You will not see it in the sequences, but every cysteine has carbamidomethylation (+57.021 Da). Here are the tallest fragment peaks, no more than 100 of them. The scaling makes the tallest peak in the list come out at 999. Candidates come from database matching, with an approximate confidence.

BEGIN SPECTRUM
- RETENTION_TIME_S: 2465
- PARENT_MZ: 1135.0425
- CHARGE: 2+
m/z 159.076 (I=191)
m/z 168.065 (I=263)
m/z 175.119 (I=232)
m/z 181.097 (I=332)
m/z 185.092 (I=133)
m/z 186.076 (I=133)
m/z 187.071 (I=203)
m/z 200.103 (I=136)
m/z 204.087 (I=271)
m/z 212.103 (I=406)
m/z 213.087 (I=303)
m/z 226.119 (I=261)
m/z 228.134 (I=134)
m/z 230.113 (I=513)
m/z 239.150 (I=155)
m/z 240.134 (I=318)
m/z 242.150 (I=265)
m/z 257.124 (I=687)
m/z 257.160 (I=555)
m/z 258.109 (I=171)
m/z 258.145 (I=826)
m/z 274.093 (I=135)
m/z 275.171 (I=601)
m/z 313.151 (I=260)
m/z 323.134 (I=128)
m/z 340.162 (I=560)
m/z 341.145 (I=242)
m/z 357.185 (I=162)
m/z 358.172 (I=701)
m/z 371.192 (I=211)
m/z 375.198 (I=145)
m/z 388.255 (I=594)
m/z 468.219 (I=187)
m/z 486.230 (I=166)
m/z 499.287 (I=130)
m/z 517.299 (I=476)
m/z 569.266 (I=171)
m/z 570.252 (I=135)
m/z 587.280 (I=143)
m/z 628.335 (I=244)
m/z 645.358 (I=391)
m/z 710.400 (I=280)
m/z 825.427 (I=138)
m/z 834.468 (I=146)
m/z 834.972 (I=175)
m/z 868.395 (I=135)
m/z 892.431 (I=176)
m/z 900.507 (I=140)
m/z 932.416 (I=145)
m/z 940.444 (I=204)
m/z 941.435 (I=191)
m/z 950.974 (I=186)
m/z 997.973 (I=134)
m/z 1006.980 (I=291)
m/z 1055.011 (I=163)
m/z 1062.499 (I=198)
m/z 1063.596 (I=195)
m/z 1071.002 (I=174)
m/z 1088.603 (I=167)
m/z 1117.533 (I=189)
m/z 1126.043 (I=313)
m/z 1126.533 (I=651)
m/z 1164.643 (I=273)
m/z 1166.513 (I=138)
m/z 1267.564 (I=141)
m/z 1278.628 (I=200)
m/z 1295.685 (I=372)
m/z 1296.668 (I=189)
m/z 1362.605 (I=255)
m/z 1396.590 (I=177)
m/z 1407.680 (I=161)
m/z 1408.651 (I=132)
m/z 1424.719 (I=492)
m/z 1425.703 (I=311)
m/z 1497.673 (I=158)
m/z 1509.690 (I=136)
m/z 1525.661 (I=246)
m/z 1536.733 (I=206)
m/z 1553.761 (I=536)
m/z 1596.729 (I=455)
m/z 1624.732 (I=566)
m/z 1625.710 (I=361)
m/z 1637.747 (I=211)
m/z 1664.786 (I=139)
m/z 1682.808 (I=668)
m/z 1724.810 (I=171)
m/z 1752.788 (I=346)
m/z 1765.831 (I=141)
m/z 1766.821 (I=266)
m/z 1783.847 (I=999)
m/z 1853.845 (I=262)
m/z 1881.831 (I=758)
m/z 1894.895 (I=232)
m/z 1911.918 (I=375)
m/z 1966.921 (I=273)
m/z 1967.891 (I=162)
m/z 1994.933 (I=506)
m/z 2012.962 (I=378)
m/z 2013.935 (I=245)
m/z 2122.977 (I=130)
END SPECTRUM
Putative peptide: GAQTQTEEEMTRYVQELQK (99%)
Mods: none | Formula: C94H153N27O36S | Matched intensity: 71% | Bonds covered: 17 of 18 | Source protein: Follistatin-related protein 1 (FSTL1, Q12841) | Protein positions: 274-292 | Observed mass: 2268.070 Da
Peak assignments:
ion	m/z
internal-AQ	200.103
internal-QT-H2O	212.103
internal-VQ	228.134
internal-QT	230.113
internal-LQ	242.150
b3	257.124
y2-H2O	257.160
internal-QE	258.109
y2-NH3	258.145
y2	275.171
b4-H2O	340.162
b4-NH3	341.145
b4	358.172
internal-QEL	371.192
y3	388.255
b5-H2O	468.219
b5	486.230
y4-H2O	499.287
y4	517.299
b6-H2O	569.266
b6-NH3	570.252
b6	587.280
y5-NH3	628.335
y5	645.358
b15-NH3^2	868.395
y14^2	892.431
b16-H2O^2	932.416
b17^2	997.973
y16^2	1006.980
y17-NH3^2	1062.499
y8	1063.596
y17^2	1071.002
precursor-H2O^2	1126.043
precursor-NH3^2	1126.533
y9	1164.643
y10	1295.685
b12	1362.605
y11-NH3	1407.680
y11	1424.719
a13	1497.673
b13	1525.661
y12-NH3	1536.733
y12	1553.761
a14	1596.729
b14	1624.732
y13-H2O	1664.786
y13	1682.808
b15	1752.788
y14-H2O	1765.831
y14-NH3	1766.821
y14	1783.847
a16	1853.845
b16	1881.831
y15-NH3	1894.895
y15	1911.918
a17	1966.921
b17	1994.933
y16	2012.962
b18	2122.977

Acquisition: The sample material stems from Homo sapiens. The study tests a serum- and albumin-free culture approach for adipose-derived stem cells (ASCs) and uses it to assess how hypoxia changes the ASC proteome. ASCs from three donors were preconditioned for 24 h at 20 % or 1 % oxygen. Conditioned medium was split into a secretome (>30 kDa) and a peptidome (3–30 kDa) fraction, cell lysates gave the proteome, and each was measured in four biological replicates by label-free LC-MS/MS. The sample: strain: primary adipose-derived stem cells; medium: StemPro E8 serum- and albumin-free medium; time: 24 h preconditioning; method: nanoUPLC C18 reversed phase, Q Exactive Plus, positive mode, label-free. Digestion protease: trypsin. Ions fragmented via HCD.